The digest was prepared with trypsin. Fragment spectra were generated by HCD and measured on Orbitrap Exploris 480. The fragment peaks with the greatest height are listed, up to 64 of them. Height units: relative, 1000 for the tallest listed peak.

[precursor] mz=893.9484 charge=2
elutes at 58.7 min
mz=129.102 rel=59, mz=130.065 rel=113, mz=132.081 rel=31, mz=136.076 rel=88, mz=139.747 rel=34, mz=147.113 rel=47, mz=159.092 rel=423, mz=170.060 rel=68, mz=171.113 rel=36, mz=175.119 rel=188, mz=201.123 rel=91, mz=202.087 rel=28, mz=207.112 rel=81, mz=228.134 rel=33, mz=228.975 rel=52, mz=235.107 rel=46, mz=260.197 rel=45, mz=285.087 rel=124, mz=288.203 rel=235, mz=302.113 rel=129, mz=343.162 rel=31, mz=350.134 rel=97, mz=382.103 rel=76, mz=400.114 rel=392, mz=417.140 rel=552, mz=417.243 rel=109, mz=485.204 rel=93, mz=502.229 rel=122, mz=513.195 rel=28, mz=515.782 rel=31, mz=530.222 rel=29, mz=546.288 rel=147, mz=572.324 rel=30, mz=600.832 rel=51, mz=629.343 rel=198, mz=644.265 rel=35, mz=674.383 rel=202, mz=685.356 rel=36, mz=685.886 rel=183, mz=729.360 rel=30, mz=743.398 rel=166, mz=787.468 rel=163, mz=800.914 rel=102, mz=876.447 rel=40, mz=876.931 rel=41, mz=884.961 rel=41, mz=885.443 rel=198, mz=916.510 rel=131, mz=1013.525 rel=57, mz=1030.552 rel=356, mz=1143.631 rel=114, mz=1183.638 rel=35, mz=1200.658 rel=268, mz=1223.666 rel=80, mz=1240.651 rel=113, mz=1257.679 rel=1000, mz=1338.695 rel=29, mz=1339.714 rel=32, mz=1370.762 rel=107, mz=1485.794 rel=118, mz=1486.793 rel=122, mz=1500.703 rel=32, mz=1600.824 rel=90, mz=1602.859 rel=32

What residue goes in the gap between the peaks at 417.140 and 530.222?
The difference is 113.082, which corresponds to leucine or isoleucine (L/I), residue mass 113.084.

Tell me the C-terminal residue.
Arginine (R).

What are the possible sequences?
1. WDDIGGLNEIKEELR (0.99)

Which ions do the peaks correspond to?
159.092 (immonium W) | 171.113 (int. IG) | 175.119 (y1) | 228.134 (int. LN) | 288.203 (y2) | 302.113 (b2) | 343.162 (int. DIGG) | 417.140 (b3) | 417.243 (y3) | 502.229 (a4) | 515.782 (y8²⁺) | 530.222 (b4) | 546.288 (y4) | 572.324 (y9²⁺) | 600.832 (y10²⁺) | 629.343 (y11²⁺) | 644.265 (b6) | 674.383 (y5) | 685.886 (y12²⁺) | 743.398 (y13²⁺) | 787.468 (y6) | 800.914 (y14²⁺) | 885.443 (p-NH3²⁺) | 916.510 (y7) | 1013.525 (y8-NH3) | 1030.552 (y8) | 1143.631 (y9) | 1183.638 (y10-NH3) | 1200.658 (y10) | 1240.651 (y11-NH3) | 1257.679 (y11) | 1370.762 (y12) | 1485.794 (y13) | 1486.793 (y13 isotope) | 1600.824 (y14)

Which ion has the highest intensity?
Peak m/z 1257.679 -> y11: the last 11 residues (GGLNEIKEELR), charge 1+.

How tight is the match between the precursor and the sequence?
m/z calculated: 893.9521. Resulting error: -4.2 ppm.

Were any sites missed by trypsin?
Count: 1. Location: after K11.

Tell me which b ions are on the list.
b2, b3, b4 and b6.